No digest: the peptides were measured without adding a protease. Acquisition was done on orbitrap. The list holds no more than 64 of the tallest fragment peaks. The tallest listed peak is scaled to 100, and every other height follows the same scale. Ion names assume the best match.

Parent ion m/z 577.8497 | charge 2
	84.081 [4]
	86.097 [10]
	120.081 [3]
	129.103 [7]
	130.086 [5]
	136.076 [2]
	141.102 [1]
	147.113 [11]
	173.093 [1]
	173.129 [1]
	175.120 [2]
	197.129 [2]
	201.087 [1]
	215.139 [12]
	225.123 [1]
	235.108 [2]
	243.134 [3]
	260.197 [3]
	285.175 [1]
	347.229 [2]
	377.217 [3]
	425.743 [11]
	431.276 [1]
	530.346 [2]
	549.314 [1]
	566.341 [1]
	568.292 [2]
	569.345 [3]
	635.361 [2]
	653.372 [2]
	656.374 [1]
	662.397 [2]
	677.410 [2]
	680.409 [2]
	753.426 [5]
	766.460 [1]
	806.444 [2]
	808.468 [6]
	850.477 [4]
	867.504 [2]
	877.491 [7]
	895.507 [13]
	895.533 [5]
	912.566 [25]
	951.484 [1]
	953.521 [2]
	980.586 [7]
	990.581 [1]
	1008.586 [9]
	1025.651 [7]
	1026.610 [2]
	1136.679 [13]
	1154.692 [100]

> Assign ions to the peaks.
147.113 [y1 +K]; 260.197 [y2 +L]; 347.229 [y3 +S]; 912.566 [y8]; 1025.651 [y9 +I]; 243.134 [b2 +EI]; 680.409 [b6]; 808.468 [b7 +Q]; 895.507 [b8 +S]; 1008.586 [b9 +L]; 129.103 [y1-H2O]; 130.086 [y1-NH3]; 895.533 [y8-NH3]; 225.123 [b2-H2O]; 549.314 [b5-H2O]; 662.397 [b6-H2O]; 877.491 [b8-H2O]; 990.581 [b9-H2O]; 215.139 [a2]; 867.504 [a8]; 980.586 [a9]; 1154.692 [prec]; 566.341 [int PRAIQ]; 653.372 [int PRAIQS]; 84.081 [Imm-K-NH3]; 86.097 [Imm-L/I]

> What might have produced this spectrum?
EIPRAIQSLK (99%)

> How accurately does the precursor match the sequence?
By calculation the m/z is 577.8482, which means an error of +2.5 ppm.